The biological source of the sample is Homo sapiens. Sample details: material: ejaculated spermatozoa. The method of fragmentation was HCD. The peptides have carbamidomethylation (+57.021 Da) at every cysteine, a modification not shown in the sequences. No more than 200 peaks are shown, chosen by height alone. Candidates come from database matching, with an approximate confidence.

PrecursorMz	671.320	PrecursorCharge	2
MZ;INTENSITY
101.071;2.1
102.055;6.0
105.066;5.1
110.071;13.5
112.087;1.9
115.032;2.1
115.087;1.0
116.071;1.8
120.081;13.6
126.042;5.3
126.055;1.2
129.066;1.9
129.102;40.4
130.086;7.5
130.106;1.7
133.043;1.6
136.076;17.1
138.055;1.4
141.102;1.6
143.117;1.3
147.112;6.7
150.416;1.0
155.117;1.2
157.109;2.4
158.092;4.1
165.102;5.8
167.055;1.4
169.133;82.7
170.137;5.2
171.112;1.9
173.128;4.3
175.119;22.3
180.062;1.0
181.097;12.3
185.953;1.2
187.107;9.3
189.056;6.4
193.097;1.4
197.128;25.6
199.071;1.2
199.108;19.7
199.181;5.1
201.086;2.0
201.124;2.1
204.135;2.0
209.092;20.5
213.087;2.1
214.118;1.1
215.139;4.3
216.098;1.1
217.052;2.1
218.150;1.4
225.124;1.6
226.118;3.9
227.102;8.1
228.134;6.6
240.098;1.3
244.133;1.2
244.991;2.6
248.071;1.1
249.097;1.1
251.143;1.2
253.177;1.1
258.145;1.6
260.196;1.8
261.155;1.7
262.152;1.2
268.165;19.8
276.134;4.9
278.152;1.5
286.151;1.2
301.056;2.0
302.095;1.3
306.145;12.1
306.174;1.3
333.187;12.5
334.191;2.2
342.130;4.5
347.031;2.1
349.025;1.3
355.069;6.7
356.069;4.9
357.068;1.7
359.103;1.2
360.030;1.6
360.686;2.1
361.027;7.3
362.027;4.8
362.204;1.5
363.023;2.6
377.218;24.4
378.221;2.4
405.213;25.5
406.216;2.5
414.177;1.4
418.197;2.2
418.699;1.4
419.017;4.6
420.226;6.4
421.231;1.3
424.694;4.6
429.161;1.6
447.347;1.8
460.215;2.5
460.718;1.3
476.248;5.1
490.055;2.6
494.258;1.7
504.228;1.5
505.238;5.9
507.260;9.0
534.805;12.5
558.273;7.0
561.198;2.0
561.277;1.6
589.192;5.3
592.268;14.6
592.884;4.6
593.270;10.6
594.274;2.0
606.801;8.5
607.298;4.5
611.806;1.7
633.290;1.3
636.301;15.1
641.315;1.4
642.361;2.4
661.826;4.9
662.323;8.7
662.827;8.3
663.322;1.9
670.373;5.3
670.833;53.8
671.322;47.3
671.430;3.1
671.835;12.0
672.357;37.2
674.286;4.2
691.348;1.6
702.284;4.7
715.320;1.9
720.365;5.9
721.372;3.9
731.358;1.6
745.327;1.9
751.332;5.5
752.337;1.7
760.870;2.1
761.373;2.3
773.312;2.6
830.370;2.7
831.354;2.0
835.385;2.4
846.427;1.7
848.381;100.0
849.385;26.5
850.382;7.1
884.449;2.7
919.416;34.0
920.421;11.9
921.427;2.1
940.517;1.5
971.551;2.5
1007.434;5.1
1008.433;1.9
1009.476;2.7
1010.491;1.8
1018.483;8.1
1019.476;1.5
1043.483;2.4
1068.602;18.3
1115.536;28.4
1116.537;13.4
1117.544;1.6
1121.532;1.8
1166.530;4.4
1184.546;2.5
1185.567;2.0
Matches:
- EPPVAPDESCLK | 99%
Modified residues: only the fixed ones; Molecular formula: C57H92N14O21S; Explained intensity: 44%; Protein's organism: Homo sapiens
Fragment assignments: 848.381: y7, 671.322: precursor++, 129.102: y1-H2O, 919.416: y8, 1115.536: y10, 849.385: y7 isotope, 405.213: b4-H2O, 209.092: b2-H2O, 268.165: internal PVA, 199.108: a2, 636.301: y5, 1116.537: y10 isotope, 306.145: b3-H2O, 920.421: y8 isotope, 507.260: y4, 606.801: y11++, 227.102: b2, 1018.483: y9, 130.086: y1-NH3, 850.382: y7 2nd isotope, 558.273: y10++, 147.112: y1, 420.226: y3, 102.055: a1, 751.332: y6, 589.192: internal PDESC, 476.248: b5-H2O, 424.694: y7++, 342.130: internal PDE, 607.298: y11++ isotope, 830.370: y7-H2O, 406.216: b4-H2O isotope, 460.215: y8++, 835.385: b8, 921.427: y8 2nd isotope, 831.354: y7-NH3, 260.196: y2, 130.106: y1-H2O isotope, 752.337: y6 isotope, 494.258: b5, 133.043: C(cam) immonium, 429.161: internal PDES, 1117.544: y10 2nd isotope, 421.231: y3 isotope, 460.718: y8++ isotope